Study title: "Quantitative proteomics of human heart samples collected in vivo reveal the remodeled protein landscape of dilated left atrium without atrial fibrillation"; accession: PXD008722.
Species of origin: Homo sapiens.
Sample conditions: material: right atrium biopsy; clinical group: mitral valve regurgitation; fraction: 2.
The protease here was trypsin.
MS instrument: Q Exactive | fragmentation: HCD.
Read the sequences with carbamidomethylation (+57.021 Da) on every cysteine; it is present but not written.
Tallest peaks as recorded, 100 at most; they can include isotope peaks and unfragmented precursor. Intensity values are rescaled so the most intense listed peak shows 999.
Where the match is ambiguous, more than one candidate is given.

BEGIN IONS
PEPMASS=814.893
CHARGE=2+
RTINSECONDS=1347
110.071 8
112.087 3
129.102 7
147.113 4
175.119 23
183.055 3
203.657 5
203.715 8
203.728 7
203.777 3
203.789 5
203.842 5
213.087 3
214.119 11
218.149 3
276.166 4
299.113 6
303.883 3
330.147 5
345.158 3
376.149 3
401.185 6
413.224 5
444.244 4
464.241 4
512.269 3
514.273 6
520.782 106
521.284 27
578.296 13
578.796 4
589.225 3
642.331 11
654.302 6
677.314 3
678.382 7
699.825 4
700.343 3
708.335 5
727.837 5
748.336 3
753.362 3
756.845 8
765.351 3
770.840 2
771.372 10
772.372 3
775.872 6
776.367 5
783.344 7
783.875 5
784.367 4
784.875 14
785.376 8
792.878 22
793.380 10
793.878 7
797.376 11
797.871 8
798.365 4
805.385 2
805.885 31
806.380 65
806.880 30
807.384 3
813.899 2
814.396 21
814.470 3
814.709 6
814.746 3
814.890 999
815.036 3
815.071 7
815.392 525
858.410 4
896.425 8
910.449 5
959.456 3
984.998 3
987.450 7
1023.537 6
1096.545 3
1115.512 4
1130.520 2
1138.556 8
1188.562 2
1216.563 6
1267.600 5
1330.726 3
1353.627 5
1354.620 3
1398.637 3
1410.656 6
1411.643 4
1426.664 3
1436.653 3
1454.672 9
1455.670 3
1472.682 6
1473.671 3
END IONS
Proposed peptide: VNMEDLREQTHTR - secure
Modified residues: none; Molecular formula: C65H109N23O24S; Matched intensity: 87%; Cleavages seen: 12 of 12; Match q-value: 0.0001; Order not fixed by the main ion series: none
Annotation: 175.119 (y1), 276.166 (y2), 413.224 (y3), 514.273 (y4), 642.331 (y5), 771.372 (y6), 464.241 (y7²⁺), 520.782 (y8²⁺), 578.296 (y9²⁺), 708.335 (y11²⁺), 765.351 (y12²⁺), 214.119 (b2), 345.158 (b3), 589.225 (b5), 858.410 (b7), 987.450 (b8), 1115.512 (b9), 1216.563 (b10), 1353.627 (b11), 677.314 (b11²⁺), 1454.672 (b12), 727.837 (b12²⁺), 753.362 (y6-H2O), 910.449 (y7-NH3), 1023.537 (y8-NH3), 512.269 (y8-NH3²⁺), 1138.556 (y9-NH3), 1267.600 (y10-NH3), 1398.637 (y11-NH3), 699.825 (y11-NH3²⁺), 756.845 (y12-NH3²⁺), 1436.653 (b12-H2O), 959.456 (a8), 1188.562 (a10), 1426.664 (a12), 805.885 (precursor-H2O²⁺), 806.380 (precursor-NH3²⁺), 814.890 (precursor²⁺), 110.071 (imm. H), 112.087 (imm. R-NH3), 521.284 (y8²⁺ iso1), 578.796 (y9²⁺ iso1), 772.372 (y6 iso1), 806.880 (precursor-NH3²⁺ iso1), 807.384 (precursor-NH3²⁺ iso2), 815.392 (precursor²⁺ iso1), 1354.620 (b11 iso1), 1455.670 (b12 iso1)